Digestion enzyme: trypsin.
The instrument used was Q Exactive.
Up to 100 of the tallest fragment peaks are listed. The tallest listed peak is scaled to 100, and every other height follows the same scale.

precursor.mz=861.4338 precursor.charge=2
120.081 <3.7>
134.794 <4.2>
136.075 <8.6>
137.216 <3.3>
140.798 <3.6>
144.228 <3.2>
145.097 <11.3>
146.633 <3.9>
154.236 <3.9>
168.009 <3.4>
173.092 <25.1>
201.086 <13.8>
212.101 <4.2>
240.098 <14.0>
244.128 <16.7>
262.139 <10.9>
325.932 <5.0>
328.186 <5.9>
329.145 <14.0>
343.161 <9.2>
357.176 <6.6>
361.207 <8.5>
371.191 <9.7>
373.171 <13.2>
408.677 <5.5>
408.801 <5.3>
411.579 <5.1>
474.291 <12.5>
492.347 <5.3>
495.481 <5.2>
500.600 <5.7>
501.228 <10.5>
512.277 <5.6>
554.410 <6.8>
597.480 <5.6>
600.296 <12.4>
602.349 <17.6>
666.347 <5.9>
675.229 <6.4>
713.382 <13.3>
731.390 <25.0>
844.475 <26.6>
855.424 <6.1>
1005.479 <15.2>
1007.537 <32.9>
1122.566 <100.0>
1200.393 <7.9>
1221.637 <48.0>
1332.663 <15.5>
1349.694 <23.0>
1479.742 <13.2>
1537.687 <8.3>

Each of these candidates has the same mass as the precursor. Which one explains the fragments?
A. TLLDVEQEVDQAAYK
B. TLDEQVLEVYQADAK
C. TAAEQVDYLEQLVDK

C, that is, TAAEQVDYLEQLVDK.

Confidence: 0.99
Interpreted peaks: 136.08 immonium Y | 145.10 a2 | 173.09 b2 | 201.09 internal AE | 244.13 b3 | 262.14 y2 | 328.19 internal LVD | 329.15 internal AEQ | 343.16 internal QVD | 357.18 internal EQV | 361.21 y3 | 371.19 internal LEQ | 373.17 b4 | 474.29 y4 | 501.23 b5 | 600.30 b6 | 602.35 y5 | 666.35 y11-H2O 2+ | 713.38 y6-H2O | 731.39 y6 | 844.48 y7 | 1007.54 y8 | 1122.57 y9 | 1221.64 y10 | 1332.66 y11-NH3 | 1349.69 y11